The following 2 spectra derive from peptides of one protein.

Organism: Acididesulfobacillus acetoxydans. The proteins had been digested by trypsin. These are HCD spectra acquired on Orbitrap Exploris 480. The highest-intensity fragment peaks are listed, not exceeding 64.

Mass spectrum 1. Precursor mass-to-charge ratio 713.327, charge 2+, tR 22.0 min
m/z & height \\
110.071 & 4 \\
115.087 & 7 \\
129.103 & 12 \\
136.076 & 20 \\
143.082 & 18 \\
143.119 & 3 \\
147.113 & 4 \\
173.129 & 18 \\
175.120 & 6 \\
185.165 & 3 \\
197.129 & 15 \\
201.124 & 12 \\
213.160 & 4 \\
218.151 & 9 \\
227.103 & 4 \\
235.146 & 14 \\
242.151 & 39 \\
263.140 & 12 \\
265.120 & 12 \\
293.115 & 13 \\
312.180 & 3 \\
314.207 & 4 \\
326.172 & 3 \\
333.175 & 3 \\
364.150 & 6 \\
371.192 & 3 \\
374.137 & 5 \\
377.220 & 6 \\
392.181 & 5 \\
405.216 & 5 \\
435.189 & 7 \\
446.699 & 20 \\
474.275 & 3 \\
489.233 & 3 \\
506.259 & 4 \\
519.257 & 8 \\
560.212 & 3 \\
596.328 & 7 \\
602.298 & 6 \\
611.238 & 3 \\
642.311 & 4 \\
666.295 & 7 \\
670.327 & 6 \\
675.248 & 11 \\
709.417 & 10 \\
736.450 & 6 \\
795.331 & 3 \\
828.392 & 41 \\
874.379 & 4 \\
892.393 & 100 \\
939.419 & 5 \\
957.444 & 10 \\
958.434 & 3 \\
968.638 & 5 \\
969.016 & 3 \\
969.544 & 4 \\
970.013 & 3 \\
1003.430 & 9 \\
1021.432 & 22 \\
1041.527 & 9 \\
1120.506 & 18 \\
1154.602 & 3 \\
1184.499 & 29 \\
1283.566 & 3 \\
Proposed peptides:
  AAVYEPEM[+15.9949]WDAK | 99%
Ions assigned:
* 892.393 = y7
* 828.392 = y7-CH4SO
* 242.151 = b3
* 1184.499 = y9
* 1021.432 = y8
* 136.076 = imm(Y)
* 446.699 = y7^2
* 1120.506 = y9-CH4SO
* 143.082 = b2
* 235.146 = internal VY-CO
* 293.115 = internal YE
* 201.124 = y2-NH3
* 263.140 = internal VY
* 129.103 = y1-H2O
* 265.120 = internal YE-CO
* 675.248 = internal PEM[+15.9949]WD
* 1003.430 = y8-H2O
* 218.151 = y2
* 519.257 = y4
* 115.087 = a2
* 666.295 = y5
* 377.220 = a4
* 602.298 = y5-CH4SO
* 405.216 = b4
* 374.137 = internal PEM[+15.9949]
* 392.181 = internal VYE
* 874.379 = y7-H2O
* 227.103 = internal EP
* 147.113 = y1
* 333.175 = y3
* 1283.566 = y10
* 795.331 = y6
* 489.233 = internal VYEP

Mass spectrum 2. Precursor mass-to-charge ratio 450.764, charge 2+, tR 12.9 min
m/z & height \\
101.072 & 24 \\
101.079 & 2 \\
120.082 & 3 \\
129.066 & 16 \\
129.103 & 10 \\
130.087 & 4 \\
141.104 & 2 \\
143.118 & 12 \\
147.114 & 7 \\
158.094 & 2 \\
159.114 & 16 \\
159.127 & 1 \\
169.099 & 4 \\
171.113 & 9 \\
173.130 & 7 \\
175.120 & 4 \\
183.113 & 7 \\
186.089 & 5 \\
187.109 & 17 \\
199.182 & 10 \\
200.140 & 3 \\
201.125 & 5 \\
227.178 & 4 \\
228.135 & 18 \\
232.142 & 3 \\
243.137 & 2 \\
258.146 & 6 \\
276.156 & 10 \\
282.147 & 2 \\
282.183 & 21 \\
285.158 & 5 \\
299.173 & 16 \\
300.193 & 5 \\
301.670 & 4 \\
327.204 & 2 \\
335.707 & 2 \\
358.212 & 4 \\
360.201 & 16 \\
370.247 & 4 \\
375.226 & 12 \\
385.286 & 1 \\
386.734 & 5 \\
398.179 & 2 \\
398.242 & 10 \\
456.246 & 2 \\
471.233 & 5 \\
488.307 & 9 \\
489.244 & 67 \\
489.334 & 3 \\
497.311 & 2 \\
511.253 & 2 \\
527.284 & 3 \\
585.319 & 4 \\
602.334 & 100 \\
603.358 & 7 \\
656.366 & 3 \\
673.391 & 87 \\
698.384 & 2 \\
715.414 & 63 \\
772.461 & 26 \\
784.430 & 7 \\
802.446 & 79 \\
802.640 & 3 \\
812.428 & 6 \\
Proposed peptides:
  GAVANLVEK | 99%
Ions assigned:
* 673.391 = y6
* 772.461 = y7
* 101.072 = a2
* 228.135 = b3
* 129.066 = b2
* 299.173 = b4
* 375.226 = y3
* 276.156 = y2
* 129.103 = y1-H2O
* 398.242 = internal VANL
* 488.307 = y4
* 147.114 = y1
* 258.146 = y2-H2O
* 386.734 = y7^2
* 285.158 = internal VAN
* 130.087 = y1-NH3
* 656.366 = y6-NH3
* 200.140 = a3
* 327.204 = internal NLV
* 456.246 = internal NLVE
Likely interfering peptide: VSLIEQGR/2 at m/z 451.26, with y1 175.120, b2 187.109, y2 232.142, b3 300.193, y3 360.201, y4 489.244, y6 715.414, y7 802.446

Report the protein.
Electron transfer flavoprotein small subunit (DEACI_2541, A0A8S0WZA0).

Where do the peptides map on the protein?
AAVYEPEMWDAK (199-210), GAVANLVEK (251-259).

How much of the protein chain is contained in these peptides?
Residues covered: 21; residues in the protein: 277; coverage: 8%.